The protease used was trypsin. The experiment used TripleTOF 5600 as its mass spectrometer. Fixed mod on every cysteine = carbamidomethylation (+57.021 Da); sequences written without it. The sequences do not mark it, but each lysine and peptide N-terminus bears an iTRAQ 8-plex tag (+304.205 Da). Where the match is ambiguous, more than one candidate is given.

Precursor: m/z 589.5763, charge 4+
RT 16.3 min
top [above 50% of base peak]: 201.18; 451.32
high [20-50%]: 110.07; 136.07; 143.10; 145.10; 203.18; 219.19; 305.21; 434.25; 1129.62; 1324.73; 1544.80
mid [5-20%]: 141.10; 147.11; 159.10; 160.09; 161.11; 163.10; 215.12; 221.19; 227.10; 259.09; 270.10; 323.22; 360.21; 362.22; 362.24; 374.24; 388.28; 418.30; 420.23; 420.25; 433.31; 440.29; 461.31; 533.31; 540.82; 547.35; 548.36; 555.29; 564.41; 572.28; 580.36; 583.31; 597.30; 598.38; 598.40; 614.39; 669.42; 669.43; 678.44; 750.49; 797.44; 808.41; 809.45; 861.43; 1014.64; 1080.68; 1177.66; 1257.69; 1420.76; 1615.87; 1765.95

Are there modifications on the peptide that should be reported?
None to report.

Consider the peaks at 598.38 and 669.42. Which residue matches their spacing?
The difference is 71.04, which corresponds to alanine (A), residue mass 71.04.

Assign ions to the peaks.
y1 +K 451.32, y2 +F 598.38, y3 +A 669.42, b1 +I 418.30, b4^2 +KDD 540.82, b6 +ED 1324.73, b8 +YG 1544.80, b9 +A 1615.87, b9^2 808.41, y4-NH3^2 362.22, Imm-Y 136.07, cleaved tag 305.21

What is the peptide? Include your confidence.
IKDDEDYGAAAFK - 99%

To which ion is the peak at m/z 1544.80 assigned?
For m/z 1544.80, the assignment is b8: the first 8 residues (IKDDEDYG), charge 1+.

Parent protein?
Glycosyltransferase (Ahy_B04g073558, A0A444ZQN4), residues 245 to 257; number of other genes with the same peptide: 1.